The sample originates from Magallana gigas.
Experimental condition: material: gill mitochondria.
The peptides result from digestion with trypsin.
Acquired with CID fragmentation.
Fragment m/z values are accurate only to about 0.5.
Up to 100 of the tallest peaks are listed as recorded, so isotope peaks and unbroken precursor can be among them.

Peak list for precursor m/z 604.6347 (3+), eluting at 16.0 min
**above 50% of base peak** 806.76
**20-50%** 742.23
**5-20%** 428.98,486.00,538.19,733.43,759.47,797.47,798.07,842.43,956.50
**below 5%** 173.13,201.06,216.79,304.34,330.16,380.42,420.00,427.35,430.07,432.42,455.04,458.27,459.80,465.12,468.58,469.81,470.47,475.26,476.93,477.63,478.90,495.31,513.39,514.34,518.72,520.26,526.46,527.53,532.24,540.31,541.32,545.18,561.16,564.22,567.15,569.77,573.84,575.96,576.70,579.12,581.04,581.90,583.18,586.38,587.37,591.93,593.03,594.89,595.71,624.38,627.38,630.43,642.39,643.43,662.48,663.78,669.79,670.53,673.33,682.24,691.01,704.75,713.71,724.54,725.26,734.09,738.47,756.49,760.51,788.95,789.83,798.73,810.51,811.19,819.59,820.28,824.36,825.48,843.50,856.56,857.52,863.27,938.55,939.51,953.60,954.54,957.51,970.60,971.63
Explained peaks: 759.47 is y(6); 428.98 is y(7)++ +P; 970.60 is y(8) +N; 486.00 is y(8)++; 591.93 is y(10)++ +PD; 713.71 is y(12)++ +SR; 742.23 is y(13)++ +G; 806.76 is y(14)++ +E; 538.19 is y(14)+++; 201.06 is b(2) +SL; 842.43 is b(8); 956.50 is b(9) +N; 819.59 is b(15)++; 476.93 is y(8)-H2O++; 797.47 is y(14)-H2O++; 173.13 is a(2); 760.51 is y(6) iso1; 843.50 is b(8) iso1; 957.51 is b(9) iso1; 971.63 is y(8) iso1
Shortlist:
* SLEGSRPDNPPTEKER (confidence 99%)
PTMs: none
Elemental formula: C74H122N24O29
Monoisotopic mass: 1810.8810 Da
Error: +0.7 ppm
Explained intensity: 71%
Cleavages seen: 8 of 15
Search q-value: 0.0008
Measured neutral mass: 1810.882 Da
Order not shown by the fragments: S1-L2, S5-R6, P7-D8, P11-E15